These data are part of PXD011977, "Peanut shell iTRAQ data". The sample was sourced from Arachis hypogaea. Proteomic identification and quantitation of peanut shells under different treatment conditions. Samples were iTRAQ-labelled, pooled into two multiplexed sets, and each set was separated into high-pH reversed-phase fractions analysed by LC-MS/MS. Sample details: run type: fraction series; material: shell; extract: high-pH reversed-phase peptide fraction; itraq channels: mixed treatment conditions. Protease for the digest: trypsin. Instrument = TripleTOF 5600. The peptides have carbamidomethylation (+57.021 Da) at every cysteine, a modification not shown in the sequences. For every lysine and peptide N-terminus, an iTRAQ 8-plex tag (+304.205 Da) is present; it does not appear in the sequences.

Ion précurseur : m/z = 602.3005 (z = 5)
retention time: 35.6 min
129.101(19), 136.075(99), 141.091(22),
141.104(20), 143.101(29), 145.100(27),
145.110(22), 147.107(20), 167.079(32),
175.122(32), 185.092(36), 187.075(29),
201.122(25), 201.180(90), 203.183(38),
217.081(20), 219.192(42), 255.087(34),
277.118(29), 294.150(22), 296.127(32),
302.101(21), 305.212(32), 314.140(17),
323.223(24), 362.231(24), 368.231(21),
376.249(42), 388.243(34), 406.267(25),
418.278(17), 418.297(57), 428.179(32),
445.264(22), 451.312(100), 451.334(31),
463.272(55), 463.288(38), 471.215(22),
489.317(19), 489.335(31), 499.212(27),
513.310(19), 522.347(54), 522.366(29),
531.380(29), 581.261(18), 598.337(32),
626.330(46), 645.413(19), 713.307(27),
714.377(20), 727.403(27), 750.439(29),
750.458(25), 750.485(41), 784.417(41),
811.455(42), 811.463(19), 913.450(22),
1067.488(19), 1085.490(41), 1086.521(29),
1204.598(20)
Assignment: TGYTGEDGFEISVPSENAVDLAK - fairly high
Mods: only the fixed ones | Elemental formula: C118[13C]14H207N31[15N]2O46 | Theoretical neutral mass: 3006.5283 Da | Share of listed intensity explained: 33% | Bonds covered: 10 of 22 | Neutral mass: 3006.466 Da | Residues the ladder does not order: D7-G8, F9-V19, D20-L21
Ions assigned: [(451.312, "y1"), (136.075, "imm(Y)"), (522.347, "y2"), (626.330, "b3"), (1085.490, "b8"), (784.417, "b5"), (463.288, "b2"), (305.212, "tag ion"), (428.179, "int PSEN"), (598.337, "a3"), (727.403, "b4"), (499.212, "int PSENA"), (406.267, "b1"), (750.458, "y4"), (913.450, "b6"), (445.264, "b2-H2O"), (1067.488, "b8-H2O")]